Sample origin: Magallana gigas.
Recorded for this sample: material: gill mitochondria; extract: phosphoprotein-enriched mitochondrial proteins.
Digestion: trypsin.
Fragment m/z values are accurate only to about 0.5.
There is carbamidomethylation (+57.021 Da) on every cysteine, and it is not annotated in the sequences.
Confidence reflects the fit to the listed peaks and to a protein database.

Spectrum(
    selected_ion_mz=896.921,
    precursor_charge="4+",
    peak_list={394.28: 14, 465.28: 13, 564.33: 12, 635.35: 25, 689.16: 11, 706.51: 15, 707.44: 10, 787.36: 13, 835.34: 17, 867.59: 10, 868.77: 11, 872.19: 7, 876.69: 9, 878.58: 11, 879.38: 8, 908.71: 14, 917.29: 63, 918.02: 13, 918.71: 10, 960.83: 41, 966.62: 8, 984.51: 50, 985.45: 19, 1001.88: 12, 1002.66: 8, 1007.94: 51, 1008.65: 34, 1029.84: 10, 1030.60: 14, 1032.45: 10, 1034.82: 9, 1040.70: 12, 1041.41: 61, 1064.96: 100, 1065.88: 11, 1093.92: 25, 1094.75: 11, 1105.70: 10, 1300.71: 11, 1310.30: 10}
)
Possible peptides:
1. WIDVHDPATNEVVTRVPESTQDEMEAAVASCK, probability 0.90
Formula: C151H238N42O55S2
Identified fragments: y3 394.28; y4 465.28; y5 564.33; y6 635.35; y7 706.51; y8 835.34; b15++ 867.59; b16++ 917.29; b25+++ 960.83; y9 966.62; b26+++ 984.51; b27+++ 1007.94; b30+++ 1093.92; b23++ 1310.30